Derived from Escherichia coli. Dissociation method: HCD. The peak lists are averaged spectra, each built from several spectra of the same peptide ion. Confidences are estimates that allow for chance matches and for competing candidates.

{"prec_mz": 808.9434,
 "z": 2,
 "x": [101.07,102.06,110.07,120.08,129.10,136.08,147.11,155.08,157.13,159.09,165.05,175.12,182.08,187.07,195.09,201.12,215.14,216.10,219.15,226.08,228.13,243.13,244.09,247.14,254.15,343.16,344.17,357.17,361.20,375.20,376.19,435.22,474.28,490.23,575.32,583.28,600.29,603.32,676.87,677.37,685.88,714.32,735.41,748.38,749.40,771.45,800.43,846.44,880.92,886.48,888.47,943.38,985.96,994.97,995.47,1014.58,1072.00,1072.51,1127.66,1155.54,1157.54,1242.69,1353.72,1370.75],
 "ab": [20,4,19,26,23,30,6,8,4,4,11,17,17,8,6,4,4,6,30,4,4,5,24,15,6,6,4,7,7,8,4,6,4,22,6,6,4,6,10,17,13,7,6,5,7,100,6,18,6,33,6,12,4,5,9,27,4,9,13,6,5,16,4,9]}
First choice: FVQDLKDPSLIWR (0.99)
Theoretical neutral mass: 1615.8722 Da | Matched intensity: 65% | Backbone bonds with an ion: 10 of 12 | From protein: Anaerobic ribonucleoside-triphosphate reductase-activating protein (nrdG, P0A9N8) | Protein positions: 131-143 | Protein's organism: Escherichia coli | Order taken from the database: P8-L10
Fragment annotation:
175.12 → y(1) +R
361.20 → y(2) +W
474.28 → y(3) +I
771.45 → y(6) +PSL
886.48 → y(7) +D
1014.58 → y(8) +K
1127.66 → y(9) +L
1242.69 → y(10) +D
1370.75 → y(11) +Q
685.88 → y(11) 2+
735.41 → y(12) 2+ +V
247.14 → b(2) +FV
375.20 → b(3) +Q
490.23 → b(4) +D
603.32 → b(5) +L
846.44 → b(7) +KD
344.17 → y(2)-NH3
1353.72 → y(11)-NH3
676.87 → y(11)-H2O 2+
677.37 → y(11)-NH3 2+
219.15 → a(2)
575.32 → a(5)
800.43 → precursor-NH3 2+
201.12 → internal SL
216.10 → internal QD-CO
228.13 → internal VQ
244.09 → internal QD
343.16 → internal VQD
357.17 → internal QDL
101.07 → imm. Q
120.08 → imm. F
159.09 → imm. W